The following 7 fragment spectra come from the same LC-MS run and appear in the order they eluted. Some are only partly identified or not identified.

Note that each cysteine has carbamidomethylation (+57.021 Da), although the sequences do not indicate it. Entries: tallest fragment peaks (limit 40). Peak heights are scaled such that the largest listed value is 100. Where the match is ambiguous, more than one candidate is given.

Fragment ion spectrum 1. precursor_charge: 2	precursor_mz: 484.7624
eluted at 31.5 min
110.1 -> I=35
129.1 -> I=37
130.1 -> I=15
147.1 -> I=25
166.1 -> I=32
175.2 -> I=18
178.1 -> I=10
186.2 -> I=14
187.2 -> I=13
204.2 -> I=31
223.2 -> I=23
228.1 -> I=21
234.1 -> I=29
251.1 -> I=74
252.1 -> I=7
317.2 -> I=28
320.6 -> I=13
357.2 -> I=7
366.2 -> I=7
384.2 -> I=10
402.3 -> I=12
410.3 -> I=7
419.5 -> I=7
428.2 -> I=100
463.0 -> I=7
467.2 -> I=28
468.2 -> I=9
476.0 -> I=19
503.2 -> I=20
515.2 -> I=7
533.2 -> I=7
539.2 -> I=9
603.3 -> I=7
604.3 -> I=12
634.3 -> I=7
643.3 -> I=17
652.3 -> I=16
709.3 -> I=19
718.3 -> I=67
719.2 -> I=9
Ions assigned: 147.1: y1 +K; 204.2: y2 +G; 317.2: y3 +L; 533.2: y5 +SQ(deam); 604.3: y6 +A; 718.3: y7 +N; 428.2: y8^2 +H; 251.1: b2 +LH; 652.3: b6; 129.1: y1-18; 186.2: y2-18; 515.2: y5-18; 234.1: b2-17; 634.3: b6-18; 223.2: a2; 476.0: parent-18^2; 110.1: Imm-H; 719.2: y7+i
Proposed peptide: LHNASQ(deam)LGK
Match confidence: fair, 65%
Other contenders: LHN(deam)ASQLGK (speculative, 35%)

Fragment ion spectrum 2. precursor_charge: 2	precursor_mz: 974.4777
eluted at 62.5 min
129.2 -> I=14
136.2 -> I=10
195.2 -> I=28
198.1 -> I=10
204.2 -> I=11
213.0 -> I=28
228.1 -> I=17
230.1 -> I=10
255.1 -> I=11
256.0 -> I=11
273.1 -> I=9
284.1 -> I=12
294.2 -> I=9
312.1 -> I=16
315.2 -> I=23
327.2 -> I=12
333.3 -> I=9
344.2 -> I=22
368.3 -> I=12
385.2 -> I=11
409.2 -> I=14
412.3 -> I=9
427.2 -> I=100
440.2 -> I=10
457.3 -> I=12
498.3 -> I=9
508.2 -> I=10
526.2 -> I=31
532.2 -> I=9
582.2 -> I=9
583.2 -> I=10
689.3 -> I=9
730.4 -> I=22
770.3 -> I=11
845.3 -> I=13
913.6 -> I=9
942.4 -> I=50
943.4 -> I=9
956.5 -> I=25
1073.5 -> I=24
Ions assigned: 385.2: y3 +THK; 532.2: y4 +F; 770.3: y6 +TH; 1073.5: y9 +STD; 213.0: b2 +(ac)-LG; 312.1: b3 +V; 427.2: b4 +D; 526.2: b5 +V; 689.3: b6 +Y; 129.2: y1-18; 368.3: y3-17; 195.2: b2-18; 294.2: b3-18; 409.2: b4-18; 508.2: b5-18; 498.3: a5; 284.1: y2 or a3; 136.2: Imm-Y
Proposed peptide: (ac)-LGVDVYSVSTDTHFTHK
Match confidence: good, 85%
Other contenders: other (speculative, 15%)
Explained intensity: 52%
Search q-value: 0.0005

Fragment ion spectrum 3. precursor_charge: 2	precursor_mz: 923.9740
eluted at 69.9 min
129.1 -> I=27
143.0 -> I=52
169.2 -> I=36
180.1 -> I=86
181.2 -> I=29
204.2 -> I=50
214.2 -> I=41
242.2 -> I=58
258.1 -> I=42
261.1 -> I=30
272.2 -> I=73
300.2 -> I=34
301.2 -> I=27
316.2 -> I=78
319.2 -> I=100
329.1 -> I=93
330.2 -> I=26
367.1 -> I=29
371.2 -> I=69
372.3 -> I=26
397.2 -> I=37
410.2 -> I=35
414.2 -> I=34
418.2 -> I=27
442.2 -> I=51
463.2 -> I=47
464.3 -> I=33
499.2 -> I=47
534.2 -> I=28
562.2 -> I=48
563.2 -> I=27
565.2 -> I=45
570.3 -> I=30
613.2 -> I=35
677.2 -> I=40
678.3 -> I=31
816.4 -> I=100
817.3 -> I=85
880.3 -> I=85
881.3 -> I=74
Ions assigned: 204.2: y2 +GK; 319.2: y3 +N(deam); 418.2: y4 +V; 565.2: y5 +F; 880.3: y8 +PAM(ox); 143.0: b2 +AA; 214.2: b3 +A; 329.1: b4 +D; 442.2: b5 +L; 570.3: b6 +Q; 129.1: y1-18
Proposed peptide: AAADLQLQGVPAM(ox)FVN(deam)GK
Match confidence: firm, 99%
Explained intensity: 31%
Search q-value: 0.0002

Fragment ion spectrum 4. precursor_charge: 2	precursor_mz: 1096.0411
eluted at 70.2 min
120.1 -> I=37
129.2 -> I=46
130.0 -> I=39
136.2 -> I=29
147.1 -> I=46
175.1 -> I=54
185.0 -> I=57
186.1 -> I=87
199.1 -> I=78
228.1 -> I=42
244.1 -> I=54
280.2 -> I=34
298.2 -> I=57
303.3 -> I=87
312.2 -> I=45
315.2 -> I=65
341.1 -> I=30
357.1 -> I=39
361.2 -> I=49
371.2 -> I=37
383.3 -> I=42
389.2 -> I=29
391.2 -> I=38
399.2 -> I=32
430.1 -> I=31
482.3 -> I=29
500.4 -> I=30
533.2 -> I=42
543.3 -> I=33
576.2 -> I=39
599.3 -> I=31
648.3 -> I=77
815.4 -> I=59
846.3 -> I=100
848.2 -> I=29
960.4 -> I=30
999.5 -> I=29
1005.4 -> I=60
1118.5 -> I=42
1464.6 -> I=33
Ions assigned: 147.1: y1 +K; 361.2: y3 +TL; 533.2: y5 +GD; 648.3: y6 +N(deam); 846.3: y8 +PT; 960.4: y9 +N; 186.1: b2 +GQ; 576.2: b5 +YNI; 1005.4: b8 +YHE; 1118.5: b9 +I; 848.2: a7; 136.2: Imm-Y
Proposed peptide: GQYNIYHEILNPTN(deam)GDTLK
Match confidence: firm, 98%
Explained intensity: 34%
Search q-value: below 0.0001
Protein: Putative virion structural protein 9 (SPN3US_0082, G5DEH5)

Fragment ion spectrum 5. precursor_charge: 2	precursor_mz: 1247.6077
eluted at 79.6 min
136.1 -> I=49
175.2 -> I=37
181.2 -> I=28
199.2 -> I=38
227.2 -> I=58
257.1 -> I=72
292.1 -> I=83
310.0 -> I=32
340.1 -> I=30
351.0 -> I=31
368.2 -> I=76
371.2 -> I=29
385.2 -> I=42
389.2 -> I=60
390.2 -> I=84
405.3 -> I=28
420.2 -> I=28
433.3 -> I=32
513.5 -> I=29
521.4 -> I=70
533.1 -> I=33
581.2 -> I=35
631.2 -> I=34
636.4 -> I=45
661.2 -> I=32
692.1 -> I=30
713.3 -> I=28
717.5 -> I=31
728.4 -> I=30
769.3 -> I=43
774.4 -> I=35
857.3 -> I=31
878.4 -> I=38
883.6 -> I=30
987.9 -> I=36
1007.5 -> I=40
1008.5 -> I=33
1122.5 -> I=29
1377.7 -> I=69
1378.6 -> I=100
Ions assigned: 175.2: y1 +R; 390.2: y3 +TN; 521.4: y4 +M; 636.4: y5 +D; 878.4: y7 +LE; 1007.5: y8 +E; 1122.5: y9 +D; 1377.7: y12 +PSA; 227.2: b2 +IL; 774.4: b6; 199.2: a2; 136.1: Imm-Y
Proposed peptide: ILYQQQQTLPSADELEDMTNR via the M+1 peak
Match confidence: firm, 98%
Explained intensity: 34%
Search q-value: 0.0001

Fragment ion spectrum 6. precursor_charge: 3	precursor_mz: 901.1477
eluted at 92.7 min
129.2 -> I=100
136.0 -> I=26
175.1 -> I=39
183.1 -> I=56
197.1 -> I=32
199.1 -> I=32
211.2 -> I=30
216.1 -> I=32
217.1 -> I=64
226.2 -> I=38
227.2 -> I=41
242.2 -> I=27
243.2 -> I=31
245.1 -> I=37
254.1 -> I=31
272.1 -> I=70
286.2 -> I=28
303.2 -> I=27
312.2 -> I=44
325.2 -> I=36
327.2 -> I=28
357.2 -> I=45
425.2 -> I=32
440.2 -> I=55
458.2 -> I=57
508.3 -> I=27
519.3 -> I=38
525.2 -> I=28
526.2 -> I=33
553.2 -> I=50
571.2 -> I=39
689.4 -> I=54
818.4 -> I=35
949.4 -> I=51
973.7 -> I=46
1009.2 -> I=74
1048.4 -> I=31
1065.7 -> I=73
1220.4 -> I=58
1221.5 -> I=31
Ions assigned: 175.1: y1 +R; 519.3: y5; 689.4: y7 +GI; 818.4: y8 +E; 949.4: y9 +M; 1048.4: y10 +V; 525.2: y10^2; 1220.4: y12 +GD; 973.7: y20^2; 1009.2: y21^2 +A; 1065.7: y22^2 +I; 129.2: b2 +AG; 242.2: b3 +I; 357.2: b4 +D; 458.2: b5 +T; 571.2: b6 +I; 286.2: b6^2; 440.2: b5-18; 553.2: b6-18; 1221.5: y12+i
Proposed peptide: AGIDTIIASGSKPGVIGDVMEGISVGTR via the M+1 peak
Match confidence: firm, 99%
Explained intensity: 56%
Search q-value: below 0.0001

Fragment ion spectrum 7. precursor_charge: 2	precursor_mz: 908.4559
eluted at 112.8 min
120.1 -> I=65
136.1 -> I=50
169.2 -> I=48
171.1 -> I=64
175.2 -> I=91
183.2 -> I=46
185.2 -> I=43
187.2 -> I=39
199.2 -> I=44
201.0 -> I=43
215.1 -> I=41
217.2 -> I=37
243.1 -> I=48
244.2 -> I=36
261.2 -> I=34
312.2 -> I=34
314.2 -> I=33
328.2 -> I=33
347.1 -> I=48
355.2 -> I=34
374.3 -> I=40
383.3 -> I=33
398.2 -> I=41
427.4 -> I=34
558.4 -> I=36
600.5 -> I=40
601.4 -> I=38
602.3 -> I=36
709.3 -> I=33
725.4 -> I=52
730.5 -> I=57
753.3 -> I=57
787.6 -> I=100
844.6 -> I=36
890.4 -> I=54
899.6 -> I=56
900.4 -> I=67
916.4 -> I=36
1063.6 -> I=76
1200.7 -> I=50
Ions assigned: 175.2: y1 +R; 347.1: y3 +GD; 730.5: y7; 787.6: y8 +G; 900.4: y9 +L; 1063.6: y10 +Y; 1200.7: y11 +H; 171.1: b2 +GL; 753.3: b7; 916.4: b8 +Y; 725.4: a7; 899.6: parent-18^2; 136.1: Imm-Y
Proposed peptide: GLADCVHYLGQALAGDR
Match confidence: good, 90%
Explained intensity: 43%
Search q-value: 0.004
Specificity: one end was not made by the enzyme

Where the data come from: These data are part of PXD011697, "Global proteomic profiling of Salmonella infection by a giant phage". Sample organism: Salmonella phage SPN3US. The sample: material: cells; medium: M9CA medium with glucose. Peptides were generated by digestion with trypsin. Mass spectrometer: Orbitrap Fusion Lumos. Expect fragment mass errors of up to 0.5 m/z.